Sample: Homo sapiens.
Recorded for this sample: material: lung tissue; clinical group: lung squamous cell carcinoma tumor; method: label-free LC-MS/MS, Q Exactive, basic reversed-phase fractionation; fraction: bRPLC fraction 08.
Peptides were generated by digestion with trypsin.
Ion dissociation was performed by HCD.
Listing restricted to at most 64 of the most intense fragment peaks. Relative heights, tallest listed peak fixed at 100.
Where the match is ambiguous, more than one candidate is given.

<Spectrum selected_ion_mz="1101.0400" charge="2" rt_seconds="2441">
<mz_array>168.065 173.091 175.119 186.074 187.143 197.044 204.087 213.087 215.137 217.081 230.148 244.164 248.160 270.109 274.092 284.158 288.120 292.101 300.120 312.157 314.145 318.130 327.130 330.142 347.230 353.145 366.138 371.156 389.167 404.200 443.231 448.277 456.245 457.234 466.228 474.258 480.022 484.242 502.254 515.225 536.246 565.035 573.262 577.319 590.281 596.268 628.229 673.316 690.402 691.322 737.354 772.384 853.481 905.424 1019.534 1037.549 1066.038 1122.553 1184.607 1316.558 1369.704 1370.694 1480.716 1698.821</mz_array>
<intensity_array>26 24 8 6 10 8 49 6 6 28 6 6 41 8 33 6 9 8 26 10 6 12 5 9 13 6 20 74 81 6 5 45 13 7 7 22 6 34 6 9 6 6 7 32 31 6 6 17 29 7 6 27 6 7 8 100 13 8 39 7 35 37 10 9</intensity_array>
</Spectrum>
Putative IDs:
1. ATDTINSQGQFPSYLETVTK as its M+1 isotope (80%)
Peaks accounted for:
1037.549: y9
389.167: b4
371.156: b4-H2O
448.277: y4
248.160: y2
1184.607: y10
1369.704: y12
484.242: b5-H2O
577.319: y5
590.281: int. PSYLE
690.402: y6
217.081: int. TD
300.120: int. TDT-H2O
173.091: b2
474.258: a5
347.230: y3
318.130: int. TDT
1480.716: y13-NH3
187.143: int. TI-CO
330.142: int. NSQ
288.120: b3
1698.821: y15
1019.534: y9-H2O
270.109: b3-H2O
853.481: y7
502.254: b5
230.148: y2-H2O
314.145: int. QGQ
215.137: int. TI